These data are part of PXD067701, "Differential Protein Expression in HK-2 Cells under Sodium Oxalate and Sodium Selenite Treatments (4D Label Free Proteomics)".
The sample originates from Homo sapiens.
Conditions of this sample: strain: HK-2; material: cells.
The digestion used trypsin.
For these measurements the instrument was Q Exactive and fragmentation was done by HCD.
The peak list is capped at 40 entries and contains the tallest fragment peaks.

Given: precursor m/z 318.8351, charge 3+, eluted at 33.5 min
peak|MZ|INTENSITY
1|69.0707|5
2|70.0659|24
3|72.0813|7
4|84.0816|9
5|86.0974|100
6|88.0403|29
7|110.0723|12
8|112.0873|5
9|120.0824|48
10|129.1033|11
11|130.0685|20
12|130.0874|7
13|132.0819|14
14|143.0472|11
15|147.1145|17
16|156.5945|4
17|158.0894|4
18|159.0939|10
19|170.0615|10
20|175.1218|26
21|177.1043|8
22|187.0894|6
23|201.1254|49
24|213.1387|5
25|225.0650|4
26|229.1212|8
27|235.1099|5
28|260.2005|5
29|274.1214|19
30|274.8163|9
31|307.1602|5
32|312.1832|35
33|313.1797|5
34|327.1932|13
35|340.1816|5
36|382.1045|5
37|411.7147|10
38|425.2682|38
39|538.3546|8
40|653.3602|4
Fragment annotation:
* 86.0974 = immonium L/I
* 88.0403 = a1
* 110.0723 = immonium H
* 112.0873 = immonium R-NH3
* 156.5945 = y2++
* 159.0939 = immonium W
* 175.1218 = y1
* 201.1254 = int(DI-CO)
* 213.1387 = y3++
* 229.1212 = int(DI)
* 274.1214 = a2
* 312.1832 = y2
* 327.1932 = y5++
* 425.2682 = y3
* 538.3546 = y4
Proposed peptides:
* DWDIIHR (confident)
Modified residues: none; Mass error: +12.1 ppm; Cleavages seen: 5 of 6; From protein: Peroxisomal multifunctional enzyme type 2 (HSD17B4, P51659); Position in protein: 115-121; Peptide ends: one end was not made by the enzyme; Order not fixed by the main ion series: D1-W2